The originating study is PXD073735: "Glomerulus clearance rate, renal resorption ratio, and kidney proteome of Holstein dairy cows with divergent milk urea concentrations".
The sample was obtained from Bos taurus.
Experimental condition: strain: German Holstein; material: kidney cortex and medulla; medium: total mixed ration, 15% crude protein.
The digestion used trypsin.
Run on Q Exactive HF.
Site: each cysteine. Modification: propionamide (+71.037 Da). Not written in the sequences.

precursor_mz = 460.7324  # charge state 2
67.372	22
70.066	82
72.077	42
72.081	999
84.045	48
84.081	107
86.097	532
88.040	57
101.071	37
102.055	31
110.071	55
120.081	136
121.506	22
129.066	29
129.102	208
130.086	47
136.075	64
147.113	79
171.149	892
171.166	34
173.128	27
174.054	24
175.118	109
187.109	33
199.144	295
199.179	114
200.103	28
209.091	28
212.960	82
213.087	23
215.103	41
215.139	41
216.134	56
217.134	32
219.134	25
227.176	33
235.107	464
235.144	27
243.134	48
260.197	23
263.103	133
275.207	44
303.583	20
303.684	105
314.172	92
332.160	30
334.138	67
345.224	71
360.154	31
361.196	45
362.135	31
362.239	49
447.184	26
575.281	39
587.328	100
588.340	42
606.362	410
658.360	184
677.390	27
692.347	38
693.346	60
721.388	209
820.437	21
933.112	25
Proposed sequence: DFAQNAVR
Assignment confidence: 0.85
Also possible: nothing close
Modifications: none | Chemical formula: C39H61N13O13 | Monoisotopic mass: 919.4512 Da | Mass error: -1.0 ppm | Matched intensity: 34% | Bonds covered: 4 of 7 | From protein: Thioredoxin-related transmembrane protein 1 (TMX1, Q0Z7W6) | Protein's organism: Bos taurus
Fragment ions:
175.118	y(1)
345.224	y(3)
587.328	y(5)
658.360	y(6)
263.103	b(2)
334.138	b(3)
88.040	a(1)
235.107	a(2)
72.081	immonium V
84.045	immonium Q-NH3
101.071	immonium Q
120.081	immonium F